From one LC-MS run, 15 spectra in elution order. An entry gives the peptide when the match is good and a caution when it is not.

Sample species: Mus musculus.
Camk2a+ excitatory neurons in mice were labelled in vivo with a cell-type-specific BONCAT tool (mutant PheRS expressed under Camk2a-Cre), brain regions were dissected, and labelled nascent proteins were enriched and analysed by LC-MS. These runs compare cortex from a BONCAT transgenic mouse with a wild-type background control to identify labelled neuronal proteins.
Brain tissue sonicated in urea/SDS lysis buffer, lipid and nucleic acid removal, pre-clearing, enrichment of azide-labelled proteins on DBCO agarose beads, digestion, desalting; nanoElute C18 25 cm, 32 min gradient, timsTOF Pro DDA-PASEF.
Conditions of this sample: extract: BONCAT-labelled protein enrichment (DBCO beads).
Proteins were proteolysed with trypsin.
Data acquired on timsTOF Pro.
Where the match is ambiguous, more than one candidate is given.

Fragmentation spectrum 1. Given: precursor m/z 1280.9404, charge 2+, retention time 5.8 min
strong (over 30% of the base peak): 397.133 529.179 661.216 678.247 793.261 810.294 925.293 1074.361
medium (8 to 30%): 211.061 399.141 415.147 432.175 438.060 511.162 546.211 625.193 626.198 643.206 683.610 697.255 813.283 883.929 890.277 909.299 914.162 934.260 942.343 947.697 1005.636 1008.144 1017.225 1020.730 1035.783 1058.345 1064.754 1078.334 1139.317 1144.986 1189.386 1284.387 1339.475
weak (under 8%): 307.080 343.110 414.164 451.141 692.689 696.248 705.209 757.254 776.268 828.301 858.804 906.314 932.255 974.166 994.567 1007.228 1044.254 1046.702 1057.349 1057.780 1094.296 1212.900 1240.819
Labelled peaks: nothing assigned
ID: unknown

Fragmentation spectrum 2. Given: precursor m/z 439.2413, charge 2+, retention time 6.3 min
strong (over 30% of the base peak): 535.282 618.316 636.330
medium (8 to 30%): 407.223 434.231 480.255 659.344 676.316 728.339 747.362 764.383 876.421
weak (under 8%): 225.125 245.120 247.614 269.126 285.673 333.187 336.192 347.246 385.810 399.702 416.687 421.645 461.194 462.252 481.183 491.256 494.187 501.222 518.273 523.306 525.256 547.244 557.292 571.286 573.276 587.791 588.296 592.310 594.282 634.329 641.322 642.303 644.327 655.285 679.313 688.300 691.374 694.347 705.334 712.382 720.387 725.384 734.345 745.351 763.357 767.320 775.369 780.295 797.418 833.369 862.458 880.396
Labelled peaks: nothing assigned
ID: unassigned

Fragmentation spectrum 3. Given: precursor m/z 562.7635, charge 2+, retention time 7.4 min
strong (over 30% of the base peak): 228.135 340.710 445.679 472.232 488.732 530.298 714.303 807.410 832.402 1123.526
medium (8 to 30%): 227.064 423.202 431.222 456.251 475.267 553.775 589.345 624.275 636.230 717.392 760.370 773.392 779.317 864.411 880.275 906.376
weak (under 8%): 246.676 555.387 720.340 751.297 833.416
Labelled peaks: nothing assigned
ID: not identified

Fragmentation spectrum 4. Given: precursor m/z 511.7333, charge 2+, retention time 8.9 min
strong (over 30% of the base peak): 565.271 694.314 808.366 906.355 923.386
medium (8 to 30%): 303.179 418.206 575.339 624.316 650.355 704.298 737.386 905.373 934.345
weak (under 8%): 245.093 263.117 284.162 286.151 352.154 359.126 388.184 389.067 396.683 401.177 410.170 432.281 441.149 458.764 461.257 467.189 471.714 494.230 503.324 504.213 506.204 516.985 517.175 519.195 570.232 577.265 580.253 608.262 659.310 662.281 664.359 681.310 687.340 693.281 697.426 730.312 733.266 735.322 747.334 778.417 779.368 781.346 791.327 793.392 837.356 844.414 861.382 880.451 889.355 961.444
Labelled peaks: 808.366 y6; 923.386 y7; 565.271 y4; 906.355 y7-NH3; 694.314 y5; 303.179 y2; 418.206 y3; 905.373 y7-H2O; 286.151 y2-NH3; 791.327 y6-NH3; 401.177 y3-NH3
ID: VDNEFDQR (prob. 98%)
Theoretical neutral mass: 1021.4465 Da | Explained intensity: 58%

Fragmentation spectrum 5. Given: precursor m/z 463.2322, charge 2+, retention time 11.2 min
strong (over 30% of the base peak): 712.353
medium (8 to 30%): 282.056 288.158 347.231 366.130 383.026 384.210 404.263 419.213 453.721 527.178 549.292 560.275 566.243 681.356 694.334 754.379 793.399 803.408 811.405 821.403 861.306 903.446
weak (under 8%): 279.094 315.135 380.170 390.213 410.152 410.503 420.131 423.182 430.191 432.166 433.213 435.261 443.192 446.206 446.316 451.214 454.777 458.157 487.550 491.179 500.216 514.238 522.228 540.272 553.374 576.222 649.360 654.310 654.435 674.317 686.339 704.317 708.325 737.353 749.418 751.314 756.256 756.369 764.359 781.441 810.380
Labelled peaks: 712.353 y6; 366.130 internal-YDS; 811.405 y7; 793.399 y7-H2O; 694.334 y6-H2O; 549.292 y5; 347.231 y3; 288.158 internal-SIS; 674.317 b6-H2O
ID: NVYDSISK (prob. 55%) or anything else (prob. 45%)

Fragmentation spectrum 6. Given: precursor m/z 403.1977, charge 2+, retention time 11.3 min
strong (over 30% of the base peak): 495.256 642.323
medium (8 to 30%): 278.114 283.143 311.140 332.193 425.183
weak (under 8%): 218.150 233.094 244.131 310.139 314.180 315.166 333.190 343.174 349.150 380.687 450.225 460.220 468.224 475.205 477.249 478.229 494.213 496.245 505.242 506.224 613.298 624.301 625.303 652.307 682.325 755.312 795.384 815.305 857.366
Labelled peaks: nothing assigned
ID: unassigned

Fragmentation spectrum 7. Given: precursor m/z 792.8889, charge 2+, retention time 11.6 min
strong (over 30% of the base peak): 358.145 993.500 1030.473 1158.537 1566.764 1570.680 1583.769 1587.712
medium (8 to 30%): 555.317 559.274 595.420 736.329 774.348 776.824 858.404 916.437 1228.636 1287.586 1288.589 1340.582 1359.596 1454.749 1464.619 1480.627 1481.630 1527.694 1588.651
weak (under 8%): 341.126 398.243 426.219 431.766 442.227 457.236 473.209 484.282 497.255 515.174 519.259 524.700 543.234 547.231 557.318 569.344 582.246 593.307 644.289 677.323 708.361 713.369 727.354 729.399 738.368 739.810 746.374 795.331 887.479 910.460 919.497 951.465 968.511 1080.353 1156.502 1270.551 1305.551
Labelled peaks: nothing assigned
ID: unknown

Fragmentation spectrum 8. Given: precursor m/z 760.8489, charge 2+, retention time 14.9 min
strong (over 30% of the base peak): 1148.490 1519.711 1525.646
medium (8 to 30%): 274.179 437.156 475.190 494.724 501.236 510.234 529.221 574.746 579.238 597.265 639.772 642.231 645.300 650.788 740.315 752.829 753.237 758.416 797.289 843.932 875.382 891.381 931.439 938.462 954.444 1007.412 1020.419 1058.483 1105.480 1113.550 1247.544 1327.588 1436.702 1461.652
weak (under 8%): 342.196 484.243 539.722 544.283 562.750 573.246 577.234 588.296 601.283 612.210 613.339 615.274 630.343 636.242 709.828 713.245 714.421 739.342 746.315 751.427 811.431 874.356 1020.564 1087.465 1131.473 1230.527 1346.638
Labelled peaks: nothing assigned
ID: no reliable match

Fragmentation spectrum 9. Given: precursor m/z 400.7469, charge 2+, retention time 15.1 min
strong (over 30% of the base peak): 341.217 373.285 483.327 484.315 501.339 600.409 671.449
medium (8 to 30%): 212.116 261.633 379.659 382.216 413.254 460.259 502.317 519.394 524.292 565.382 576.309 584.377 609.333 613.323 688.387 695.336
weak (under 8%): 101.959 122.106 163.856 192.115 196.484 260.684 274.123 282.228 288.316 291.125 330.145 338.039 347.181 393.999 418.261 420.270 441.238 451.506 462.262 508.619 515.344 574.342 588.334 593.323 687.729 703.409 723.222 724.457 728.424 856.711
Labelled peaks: 501.339 y4; 484.315 y4-NH3; 600.409 y5; 483.327 y4-H2O; 373.285 y3; 671.449 y6; 341.217 internal-VQL
ID: EAVQLLK (prob. 30%) or anything else (prob. 70%)

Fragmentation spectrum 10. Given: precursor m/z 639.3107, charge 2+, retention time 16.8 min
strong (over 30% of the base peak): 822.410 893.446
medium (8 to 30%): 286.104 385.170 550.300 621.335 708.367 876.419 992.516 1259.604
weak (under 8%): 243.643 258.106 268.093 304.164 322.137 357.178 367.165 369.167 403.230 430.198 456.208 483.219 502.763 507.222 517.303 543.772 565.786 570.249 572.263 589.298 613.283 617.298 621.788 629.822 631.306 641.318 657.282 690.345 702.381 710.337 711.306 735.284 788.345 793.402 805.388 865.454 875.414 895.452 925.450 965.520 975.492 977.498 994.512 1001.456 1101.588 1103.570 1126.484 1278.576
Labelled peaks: nothing assigned
ID: no peptide assigned

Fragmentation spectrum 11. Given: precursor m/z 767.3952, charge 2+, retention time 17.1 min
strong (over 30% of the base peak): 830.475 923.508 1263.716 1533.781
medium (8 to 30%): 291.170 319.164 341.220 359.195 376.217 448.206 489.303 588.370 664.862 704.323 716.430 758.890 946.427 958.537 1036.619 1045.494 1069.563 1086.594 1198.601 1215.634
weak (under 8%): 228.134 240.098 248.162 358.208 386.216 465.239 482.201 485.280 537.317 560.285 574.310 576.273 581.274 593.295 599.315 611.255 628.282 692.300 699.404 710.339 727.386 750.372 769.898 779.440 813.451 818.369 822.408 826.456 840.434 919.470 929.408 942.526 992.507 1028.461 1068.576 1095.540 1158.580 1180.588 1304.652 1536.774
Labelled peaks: nothing assigned
ID: unknown

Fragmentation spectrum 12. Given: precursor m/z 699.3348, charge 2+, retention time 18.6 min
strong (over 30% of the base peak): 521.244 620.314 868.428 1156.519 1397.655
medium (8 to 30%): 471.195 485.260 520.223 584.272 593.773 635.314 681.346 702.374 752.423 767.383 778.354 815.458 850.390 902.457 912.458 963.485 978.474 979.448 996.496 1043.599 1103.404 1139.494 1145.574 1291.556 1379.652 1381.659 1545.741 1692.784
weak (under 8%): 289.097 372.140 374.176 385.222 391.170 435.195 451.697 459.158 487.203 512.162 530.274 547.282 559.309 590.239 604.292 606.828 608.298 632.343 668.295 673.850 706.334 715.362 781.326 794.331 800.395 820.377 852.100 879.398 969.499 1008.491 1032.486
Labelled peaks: nothing assigned
ID: unidentified

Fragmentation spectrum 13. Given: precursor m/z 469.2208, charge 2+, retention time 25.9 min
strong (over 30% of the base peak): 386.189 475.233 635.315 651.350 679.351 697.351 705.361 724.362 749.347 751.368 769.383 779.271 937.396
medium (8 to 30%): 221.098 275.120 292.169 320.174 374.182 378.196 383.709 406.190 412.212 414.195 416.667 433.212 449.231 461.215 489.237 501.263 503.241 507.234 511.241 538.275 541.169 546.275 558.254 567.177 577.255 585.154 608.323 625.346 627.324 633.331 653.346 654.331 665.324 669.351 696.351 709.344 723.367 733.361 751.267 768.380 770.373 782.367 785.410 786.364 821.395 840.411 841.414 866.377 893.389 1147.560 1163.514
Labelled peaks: nothing assigned
ID: unidentified

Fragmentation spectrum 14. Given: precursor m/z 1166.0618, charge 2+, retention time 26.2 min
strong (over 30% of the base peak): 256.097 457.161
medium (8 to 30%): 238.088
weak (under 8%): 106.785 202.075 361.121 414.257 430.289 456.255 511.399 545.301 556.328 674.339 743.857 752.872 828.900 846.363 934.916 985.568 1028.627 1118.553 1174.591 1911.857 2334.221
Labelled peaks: nothing assigned
ID: unidentified

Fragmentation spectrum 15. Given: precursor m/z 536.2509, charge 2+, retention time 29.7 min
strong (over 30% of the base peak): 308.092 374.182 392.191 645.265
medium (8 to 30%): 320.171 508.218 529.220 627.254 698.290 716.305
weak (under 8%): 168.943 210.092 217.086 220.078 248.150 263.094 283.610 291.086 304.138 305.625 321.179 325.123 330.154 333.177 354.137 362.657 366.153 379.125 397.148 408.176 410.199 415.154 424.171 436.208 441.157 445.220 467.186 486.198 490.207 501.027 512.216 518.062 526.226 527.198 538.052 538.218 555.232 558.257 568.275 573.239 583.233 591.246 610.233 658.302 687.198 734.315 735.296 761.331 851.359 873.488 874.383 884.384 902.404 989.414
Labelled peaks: nothing assigned
ID: not identified